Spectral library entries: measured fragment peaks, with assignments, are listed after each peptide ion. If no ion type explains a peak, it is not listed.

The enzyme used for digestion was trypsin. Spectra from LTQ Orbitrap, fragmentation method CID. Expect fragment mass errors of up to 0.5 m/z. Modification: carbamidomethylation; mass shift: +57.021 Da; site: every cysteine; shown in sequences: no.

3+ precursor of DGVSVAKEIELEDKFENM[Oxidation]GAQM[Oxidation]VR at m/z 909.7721
```text
Masse 818.80, Int. 56 [b22 3+]
Masse 850.53, Int. 61 [y14 2+]
Masse 871.82, Int. 100 [y23 3+]
Masse 938.53, Int. 17 [y8]
Masse 971.55, Int. 21 [y16 2+]
Masse 1067.47, Int. 12 [y9]
Masse 1100.31, Int. 15 [y18 2+]
Masse 1185.17, Int. 22 [y20 2+]
Masse 1214.60, Int. 19 [y10]
Masse 1385.90, Int. 18 [b13]
```
ID confidence: high, 99%